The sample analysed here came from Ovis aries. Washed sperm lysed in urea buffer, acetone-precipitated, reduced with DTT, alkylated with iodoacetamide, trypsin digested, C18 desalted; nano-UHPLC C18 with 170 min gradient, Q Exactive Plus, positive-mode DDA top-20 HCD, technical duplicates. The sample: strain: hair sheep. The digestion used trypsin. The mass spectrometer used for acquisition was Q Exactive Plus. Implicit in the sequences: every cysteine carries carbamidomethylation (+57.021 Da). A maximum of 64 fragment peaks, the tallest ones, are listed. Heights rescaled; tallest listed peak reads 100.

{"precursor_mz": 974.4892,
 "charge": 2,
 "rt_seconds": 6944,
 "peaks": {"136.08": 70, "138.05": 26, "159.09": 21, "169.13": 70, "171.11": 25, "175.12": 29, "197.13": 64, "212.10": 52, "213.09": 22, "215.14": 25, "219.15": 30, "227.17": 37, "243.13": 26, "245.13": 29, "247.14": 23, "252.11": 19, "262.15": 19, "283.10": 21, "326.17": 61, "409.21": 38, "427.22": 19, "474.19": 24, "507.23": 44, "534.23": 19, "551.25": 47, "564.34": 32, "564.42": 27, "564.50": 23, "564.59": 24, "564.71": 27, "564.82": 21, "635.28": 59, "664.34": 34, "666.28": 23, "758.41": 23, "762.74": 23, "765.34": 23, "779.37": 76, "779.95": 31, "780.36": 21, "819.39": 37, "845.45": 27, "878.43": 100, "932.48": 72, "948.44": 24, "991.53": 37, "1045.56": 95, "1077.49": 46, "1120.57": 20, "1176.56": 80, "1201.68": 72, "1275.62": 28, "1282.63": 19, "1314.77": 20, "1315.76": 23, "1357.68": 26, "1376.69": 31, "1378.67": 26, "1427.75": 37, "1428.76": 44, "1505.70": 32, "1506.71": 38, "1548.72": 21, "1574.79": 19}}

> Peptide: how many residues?
17 residues in total.

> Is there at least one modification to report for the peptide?
Nope.

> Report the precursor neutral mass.
1946.964 Da, i.e. (m/z − 1.00728) × 2.

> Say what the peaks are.
507.23 -> y4+, 635.28 -> y5+ +Q, 819.39 -> y7+ +AI, 948.44 -> y8+ +E, 1077.49 -> y9+ +E, 1176.56 -> y10+ +V, 1275.62 -> y11+ +V, 1376.69 -> y12+ +T, 1505.70 -> y13+ +E, 247.14 -> b2+ +VF, 219.15 -> a2+, 1506.71 -> y13+ isotope

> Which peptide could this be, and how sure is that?
VFPVETVVEEAIQCAEK
Match confidence: very strong, 99%

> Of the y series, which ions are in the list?
y4, y5, y7, y8, y9, y10, y11, y12 and y13.

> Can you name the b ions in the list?
b2.

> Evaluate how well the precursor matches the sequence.
Calculation gives m/z 974.4902, hence an error of -1.1 ppm.

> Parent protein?
Enoyl-CoA hydratase, mitochondrial (JEQ12_011796, A0A6P7DD85), residues 212 to 228.